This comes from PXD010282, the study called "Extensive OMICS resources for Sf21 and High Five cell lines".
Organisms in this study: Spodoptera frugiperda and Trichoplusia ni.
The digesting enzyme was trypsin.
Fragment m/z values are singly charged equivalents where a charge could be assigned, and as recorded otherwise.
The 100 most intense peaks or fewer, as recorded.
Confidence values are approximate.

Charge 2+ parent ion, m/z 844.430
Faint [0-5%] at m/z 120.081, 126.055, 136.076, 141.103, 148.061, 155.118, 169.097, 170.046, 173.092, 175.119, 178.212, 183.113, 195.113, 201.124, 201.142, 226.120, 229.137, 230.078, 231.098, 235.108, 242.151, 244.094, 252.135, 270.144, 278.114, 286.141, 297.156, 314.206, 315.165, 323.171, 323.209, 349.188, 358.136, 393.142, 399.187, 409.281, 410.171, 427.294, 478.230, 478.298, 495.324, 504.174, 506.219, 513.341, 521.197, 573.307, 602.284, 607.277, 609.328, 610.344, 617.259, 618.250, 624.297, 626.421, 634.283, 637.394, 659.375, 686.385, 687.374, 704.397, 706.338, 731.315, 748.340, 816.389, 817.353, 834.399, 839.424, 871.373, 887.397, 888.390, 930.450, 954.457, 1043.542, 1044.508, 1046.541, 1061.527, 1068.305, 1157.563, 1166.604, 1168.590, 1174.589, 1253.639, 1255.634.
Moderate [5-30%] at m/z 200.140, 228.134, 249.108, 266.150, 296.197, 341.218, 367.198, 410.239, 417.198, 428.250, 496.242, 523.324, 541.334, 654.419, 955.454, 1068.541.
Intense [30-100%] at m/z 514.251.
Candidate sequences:
#1 NIISLIYNDQPPATE - 99%
Formula: C75H118N18O26 | Theoretical neutral mass: 1686.8465 Da | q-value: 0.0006
What each peak is: 514.251: y5+ | 228.134: b2+ | 200.140: a2+ | 410.239: b4-H2O+ | 523.324: b5-H2O+ | 496.242: y5-H2O+ | 417.198: y4+ | 249.108: y2+ | 341.218: b3+ | 367.198: internal PPAT | 428.250: b4+ | 541.334: b5+ | 654.419: b6+ | 266.150: internal PPA | 296.197: internal IIS-H2O | 399.187: y4-H2O+ | 148.061: y1+ | 314.206: internal IIS | 521.197: internal YNDQ | 270.144: internal PAT | 201.124: internal IS | 393.142: internal YND | 231.098: y2-H2O+ | 169.097: internal PA | 513.341: a5+ | 195.113: internal PP | 358.136: internal NDQ | 624.297: y6-H2O+ | 278.114: internal YN | 637.394: b6-NH3+ | 229.137: b2+ 13C | 427.294: internal IISL | 141.103: internal PA-CO | 323.209: b3-H2O+ | 183.113: internal IS-H2O | 136.076: Imm-Y | 252.135: internal PAT-H2O | 201.142: a2+ 13C | 323.171: internal QPP | 244.094: internal DQ | 626.421: a6+ | 173.092: internal AT | 230.078: internal ND | 226.120: internal QP | 871.373: y8+